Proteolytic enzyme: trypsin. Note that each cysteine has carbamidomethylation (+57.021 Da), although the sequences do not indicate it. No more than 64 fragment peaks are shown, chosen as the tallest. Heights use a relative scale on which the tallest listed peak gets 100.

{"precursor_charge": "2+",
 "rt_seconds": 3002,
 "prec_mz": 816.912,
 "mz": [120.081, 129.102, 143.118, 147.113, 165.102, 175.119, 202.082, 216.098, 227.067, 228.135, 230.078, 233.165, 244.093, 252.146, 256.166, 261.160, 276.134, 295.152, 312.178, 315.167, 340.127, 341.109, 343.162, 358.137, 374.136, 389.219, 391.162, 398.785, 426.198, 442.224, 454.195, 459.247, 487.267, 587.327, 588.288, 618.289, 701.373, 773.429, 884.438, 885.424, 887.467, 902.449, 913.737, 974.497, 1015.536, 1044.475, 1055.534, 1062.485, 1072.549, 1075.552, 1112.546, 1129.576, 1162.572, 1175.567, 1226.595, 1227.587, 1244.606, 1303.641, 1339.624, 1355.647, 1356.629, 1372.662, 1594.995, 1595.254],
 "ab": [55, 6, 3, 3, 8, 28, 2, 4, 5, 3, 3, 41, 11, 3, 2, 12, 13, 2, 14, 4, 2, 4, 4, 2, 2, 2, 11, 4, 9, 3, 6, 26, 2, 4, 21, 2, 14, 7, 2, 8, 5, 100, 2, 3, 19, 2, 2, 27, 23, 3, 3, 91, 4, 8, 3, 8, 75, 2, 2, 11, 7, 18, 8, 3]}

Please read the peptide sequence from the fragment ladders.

The neutral mass is 1631.809 Da for the 2+ precursor at m/z 816.912.

y series | from C-terminus | start H2O + H+ (19.018):
y1 175.119: +156.101 = R
y2 312.178: +137.059 = H
y3 459.247: +147.069 = F
y4 588.288: +129.041 = E
y5 701.373: +113.085 = L/I
y7 902.449: +201.076 = possibly N + S (order not shown)
y8 1015.536: +113.087 = L/I
y9 1072.549: +57.013 = G
y10 1129.576: +57.027 = G
y11 1244.606: +115.030 = D
y12 1372.662: +128.056 = Q
Taking the last y ion from MH+ leaves 260.15 = possibly F + L/I (order not shown)

b series, N-terminal end first, starting from the mass of a proton (1.007):
b2 261.160: +260.153 = possibly F + L/I (order not shown)
b3 389.219: +128.059 = Q
b ion 618.289: +229.070 = possibly D + N (order not shown)

The steps fix {260.153}QDGGL{201.076}LEFHR, where a mass stands for residues that they leave open. Mass does not tell L from I, so L stands for either.

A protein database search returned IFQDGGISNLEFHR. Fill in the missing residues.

260.153: IF, 260.152 by calculation
201.076: SN, 201.075 by calculation
Whole peptide: calculated 1631.806 Da, measured 1631.809.

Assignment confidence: firm, 99%
Labelled peaks: 120.08 is Imm-F | 175.12 is y1 | 202.08 is int(SN) | 216.10 is int(QD-CO) | 228.14 is int(NL) | 230.08 is int(DGG) | 233.17 is a2 | 244.09 is int(QD) | 261.16 is b2 | 276.13 is int(FQ) | 295.15 is y2-NH3 | 312.18 is y2 | 315.17 is int(ISN) | 343.16 is int(DGGI) | 358.14 is int(QDGG) | 389.22 is b3 | 391.16 is int(FQD) | 442.22 is y3-NH3 | 459.25 is y3 | 588.29 is y4 | 618.29 is b6 | 701.37 is y5 | 884.44 is y7-H2O | 885.42 is y7-NH3 | 902.45 is y7 | 1015.54 is y8 | 1055.53 is y9-NH3 | 1072.55 is y9 | 1112.55 is y10-NH3 | 1129.58 is y10 | 1226.60 is y11-H2O | 1227.59 is y11-NH3 | 1244.61 is y11 | 1303.64 is b12-H2O | 1355.65 is y12-NH3 | 1372.66 is y12